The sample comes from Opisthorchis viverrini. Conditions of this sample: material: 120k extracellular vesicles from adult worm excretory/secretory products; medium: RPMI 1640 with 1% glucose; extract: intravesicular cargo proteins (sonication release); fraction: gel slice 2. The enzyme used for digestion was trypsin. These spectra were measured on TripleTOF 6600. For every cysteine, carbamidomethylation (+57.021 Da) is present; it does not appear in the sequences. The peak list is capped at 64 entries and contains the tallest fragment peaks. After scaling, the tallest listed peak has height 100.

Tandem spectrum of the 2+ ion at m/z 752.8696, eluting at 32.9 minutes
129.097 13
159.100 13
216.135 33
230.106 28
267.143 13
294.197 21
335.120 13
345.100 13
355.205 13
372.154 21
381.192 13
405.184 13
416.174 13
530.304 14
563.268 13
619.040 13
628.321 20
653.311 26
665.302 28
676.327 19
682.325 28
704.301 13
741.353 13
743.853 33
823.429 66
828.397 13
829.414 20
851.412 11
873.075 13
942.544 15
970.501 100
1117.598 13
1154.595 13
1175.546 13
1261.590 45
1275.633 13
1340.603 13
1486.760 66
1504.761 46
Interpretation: QTGTFFGLTEEFK
Confidence: 90%
Calculated mass: 1503.7246 Da
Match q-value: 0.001
Residues the ladder does not order: Q1-T2, G3-T4, G7-L8, T9-K13
Annotated peaks: 653.31 -> y5 | 823.43 -> y7 | 970.50 -> y8 | 1117.60 -> y9 | 1275.63 -> y11 | 230.11 -> b2 | 682.33 -> b6 | 665.30 -> b6-NH3 | 1340.60 -> b12-H2O | 743.85 -> precursor-H2O^2 | 1504.76 -> precursor